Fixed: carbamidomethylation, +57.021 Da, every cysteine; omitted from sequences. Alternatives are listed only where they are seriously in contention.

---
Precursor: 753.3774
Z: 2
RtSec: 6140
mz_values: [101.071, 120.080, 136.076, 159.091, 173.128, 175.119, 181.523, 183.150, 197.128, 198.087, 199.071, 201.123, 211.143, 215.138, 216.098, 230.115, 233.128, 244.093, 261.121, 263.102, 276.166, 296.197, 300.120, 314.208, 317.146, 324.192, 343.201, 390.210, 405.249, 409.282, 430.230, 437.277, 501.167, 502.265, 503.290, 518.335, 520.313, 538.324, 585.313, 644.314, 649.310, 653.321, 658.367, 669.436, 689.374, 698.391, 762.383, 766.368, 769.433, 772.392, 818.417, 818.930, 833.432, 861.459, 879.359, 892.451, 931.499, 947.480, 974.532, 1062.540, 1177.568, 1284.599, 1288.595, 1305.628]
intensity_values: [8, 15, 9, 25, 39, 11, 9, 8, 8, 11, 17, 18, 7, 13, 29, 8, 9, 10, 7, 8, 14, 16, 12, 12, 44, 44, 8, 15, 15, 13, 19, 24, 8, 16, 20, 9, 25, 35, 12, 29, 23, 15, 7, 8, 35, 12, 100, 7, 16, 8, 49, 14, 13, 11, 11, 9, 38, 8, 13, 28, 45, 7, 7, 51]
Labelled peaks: y1 = 175.119 | y3 = 390.210 | y4 = 503.290 | y5 = 689.374 | y6 = 818.417 | y7 = 931.499 | y8 = 1062.540 | y9 = 1177.568 | y10 = 1305.628 | y10^2 = 653.321 | b2 = 201.123 | y10-NH3 = 1288.595 | y10-H2O^2 = 644.314 | a2 = 173.128 | immonium Q = 101.071 | immonium W = 159.091
Ranking:
  TVQDMLEWLQSR (99%)
Modifications: none
Elemental formula: C65H104N18O21S
Explained intensity: 36%
Source protein: protein disulfide-isomerase (TGME49_224060, A0A125YVC1)
Protein positions: 580-591
Precursor neutral mass: 1504.740 Da
Looks chimeric with: FDVELDCPPPIIVPYPETR, 3+, precursor 753.04. Ions: b2 = 263.102 | y2 = 276.166 | y4 = 502.265 | y6 = 762.383 | b7 = 879.359 | y8 = 974.532

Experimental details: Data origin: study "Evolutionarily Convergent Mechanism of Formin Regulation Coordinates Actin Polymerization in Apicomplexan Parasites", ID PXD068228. In terms of species, the sample is from Toxoplasma gondii ME49. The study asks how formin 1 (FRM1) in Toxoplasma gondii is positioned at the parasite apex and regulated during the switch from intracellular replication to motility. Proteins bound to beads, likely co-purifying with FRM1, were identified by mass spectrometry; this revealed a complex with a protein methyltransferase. Experimental condition: strain: ME49; extract: in-gel tryptic digest. Protein digestion was performed with trypsin. Run on Orbitrap Eclipse.